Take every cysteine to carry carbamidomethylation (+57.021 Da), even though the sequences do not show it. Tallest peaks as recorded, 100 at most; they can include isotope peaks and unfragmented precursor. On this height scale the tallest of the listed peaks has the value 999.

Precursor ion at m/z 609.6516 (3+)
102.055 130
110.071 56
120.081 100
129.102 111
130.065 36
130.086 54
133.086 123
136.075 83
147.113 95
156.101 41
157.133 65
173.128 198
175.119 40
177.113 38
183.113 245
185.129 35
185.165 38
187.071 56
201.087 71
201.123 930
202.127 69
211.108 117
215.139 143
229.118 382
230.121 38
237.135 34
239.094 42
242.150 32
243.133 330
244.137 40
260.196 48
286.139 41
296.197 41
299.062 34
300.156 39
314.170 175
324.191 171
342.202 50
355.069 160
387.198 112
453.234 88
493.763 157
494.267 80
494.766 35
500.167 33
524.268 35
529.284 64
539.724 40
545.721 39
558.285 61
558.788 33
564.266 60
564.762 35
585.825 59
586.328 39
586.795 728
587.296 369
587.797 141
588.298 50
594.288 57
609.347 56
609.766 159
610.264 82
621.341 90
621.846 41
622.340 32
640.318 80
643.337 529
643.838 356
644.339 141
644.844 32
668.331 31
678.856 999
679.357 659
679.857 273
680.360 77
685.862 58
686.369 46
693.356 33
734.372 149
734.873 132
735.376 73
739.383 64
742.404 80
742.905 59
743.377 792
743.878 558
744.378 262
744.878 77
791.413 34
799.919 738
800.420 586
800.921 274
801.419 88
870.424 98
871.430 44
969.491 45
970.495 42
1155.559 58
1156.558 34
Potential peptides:
- EVLEALGEVMVNRPRD	high, 99%
Cleavages seen: 8 of 15
Protein's organism: Mus musculus
Observed mass: 1825.933 Da
Stretches of unproven order: E1-V2, V9-R13, P14-D16
Peak annotations:
678.856	y12++
201.123	a2
743.377	y13++
799.919	y14++
586.795	y10++
679.357	y12++ M+1
800.420	y14++ M+1
743.878	y13++ M+1
643.337	y11++
229.118	b2
587.296	y10++ M+1
643.838	y11++ M+1
243.133	LE internal
800.921	y14++ M+2
679.857	y12++ M+2
744.378	y13++ M+2
314.170	LEA internal
324.191	b3-H2O
493.763	y8++
734.372	y13-H2O++
215.139	LE-CO internal
644.339	y11++ M+2
587.797	y10++ M+2
734.873	y13-H2O++ M+1
102.055	a1
211.108	b2-H2O
387.198	y3
870.424	y7-NH3
453.234	b4-H2O
801.419	y14++ M+3
494.267	y8++ M+1
640.318	y5-NH3
744.878	y13++ M+3
680.360	y12++ M+3
735.376	y13-H2O++ M+2
201.087	EA internal
202.127	a2 M+1
157.133	AL-CO internal
739.383	y6-NH3
558.285	y9++
1155.559	y10-NH3
187.071	GE internal
588.298	y10++ M+3
342.202	b3
969.491	y8-NH3
871.430	y7-NH3 M+1
970.495	y8-NH3 M+1
286.139	GEV internal
244.137	LE internal M+1
300.156	LGE internal
230.121	b2 M+1
494.766	y8++ M+2
185.129	AL internal
524.268	b5-H2O
1156.558	y10-NH3 M+1
791.413	y14-NH3++
558.788	y9++ M+1
242.150	ALG internal
644.844	y11++ M+3

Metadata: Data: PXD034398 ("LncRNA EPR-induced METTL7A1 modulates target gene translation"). The analysed material came from Mus musculus. The peptides result from digestion with trypsin. For these measurements the instrument was Q Exactive.